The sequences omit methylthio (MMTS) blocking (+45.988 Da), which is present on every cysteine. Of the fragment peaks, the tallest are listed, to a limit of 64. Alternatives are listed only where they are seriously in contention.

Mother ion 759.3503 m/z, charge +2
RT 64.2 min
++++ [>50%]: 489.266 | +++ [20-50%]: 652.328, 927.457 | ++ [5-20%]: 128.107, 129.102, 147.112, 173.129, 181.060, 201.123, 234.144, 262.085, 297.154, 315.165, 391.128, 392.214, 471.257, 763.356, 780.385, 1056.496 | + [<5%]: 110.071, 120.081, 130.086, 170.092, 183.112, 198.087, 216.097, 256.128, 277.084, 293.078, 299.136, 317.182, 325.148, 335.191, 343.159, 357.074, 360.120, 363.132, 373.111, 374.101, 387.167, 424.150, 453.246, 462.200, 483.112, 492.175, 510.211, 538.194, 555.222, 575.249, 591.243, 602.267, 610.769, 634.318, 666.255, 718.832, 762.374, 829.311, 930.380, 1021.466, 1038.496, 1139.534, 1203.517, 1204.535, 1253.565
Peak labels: 147.11 [y1 +K], 234.14 [y2 +S], 335.19 [y3 +T], 392.21 [y4 +G], 489.27 [y5 +P], 652.33 [y6 +Y], 780.39 [y7 +Q], 927.46 [y8 +F], 1056.50 [y9 +E], 602.27 [y10^2 +M(+15.99)], 201.12 [b2 +VT], 315.17 [b3 +N], 462.20 [b4 +M(+15.99)], 591.24 [b5 +E], 129.10 [y1-H2O], 130.09 [y1-NH3], 317.18 [y3-H2O], 471.26 [y5-H2O], 634.32 [y6-H2O], 762.37 [y7-H2O], 763.36 [y7-NH3], 1139.53 [y10-CH4SO], 183.11 [b2-H2O], 297.15 [b3-H2O], 173.13 [a2], 198.09 [TN-H2O internal], 216.10 [TN internal], 256.13 [PGT internal], 262.09 [NM(+15.99) internal], 277.08 [M(+15.99)E internal], 343.16 [PGTS internal], 363.13 [TNM(+15.99) internal], 391.13 [NM(+15.99)E internal], 424.15 [M(+15.99)EF internal], 492.18 [TNM(+15.99)E internal], 538.19 [NM(+15.99)EF internal], 120.08 [immonium F]
Shortlist:
* VTNM(+15.99)EFQYPGTSK, 0.99
Molecular formula: C66H100N16O23S
Theoretical neutral mass: 1516.6868 Da
Mass error: -0.5 ppm
Share of listed intensity explained: 85%
Order taken from the database: V1-T2

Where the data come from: This sample is of Saccharomyces cerevisiae origin. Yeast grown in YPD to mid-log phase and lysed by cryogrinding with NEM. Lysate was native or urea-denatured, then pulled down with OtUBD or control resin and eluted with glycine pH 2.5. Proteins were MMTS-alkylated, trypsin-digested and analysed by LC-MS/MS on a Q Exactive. Experimental condition: material: whole cell lysate, affinity pulldown eluate; medium: YPD; time: mid-exponential phase. Protein digestion was performed with trypsin. Which instrument? Q Exactive.